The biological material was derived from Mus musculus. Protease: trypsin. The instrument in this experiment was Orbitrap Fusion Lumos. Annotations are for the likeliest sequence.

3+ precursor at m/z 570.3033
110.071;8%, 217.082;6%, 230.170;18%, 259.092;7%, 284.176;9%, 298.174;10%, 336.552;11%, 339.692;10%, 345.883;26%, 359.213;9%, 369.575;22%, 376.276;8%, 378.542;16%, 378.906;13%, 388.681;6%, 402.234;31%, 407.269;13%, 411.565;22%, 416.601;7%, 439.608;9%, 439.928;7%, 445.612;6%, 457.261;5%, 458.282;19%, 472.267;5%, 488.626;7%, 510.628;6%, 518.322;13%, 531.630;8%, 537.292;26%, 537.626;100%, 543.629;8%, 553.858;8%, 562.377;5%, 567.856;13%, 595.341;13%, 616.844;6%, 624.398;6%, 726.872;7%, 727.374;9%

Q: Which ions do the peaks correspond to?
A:
359.21 b1
458.28 b2
595.34 b3
298.17 b3++
388.68 b4++
616.84 b6++
259.09 y2-H2O
339.69 b4-H3PO4++
518.32 b5-H3PO4++
567.86 b6-H3PO4++
624.40 b7-H3PO4++
110.07 imm. H
230.17 tag ion

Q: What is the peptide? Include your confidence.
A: [+229.1629]-EVHT[+79.9663]K[+229.1629]VISEE
ID confidence: 99%

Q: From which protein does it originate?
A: Myosin-4 (Myh4, Q5SX39), residues 1930 to 1939; the same sequence is also encoded elsewhere (other genes: 1).

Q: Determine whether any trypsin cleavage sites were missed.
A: The enzyme failed to cut after K5, giving a count of 1.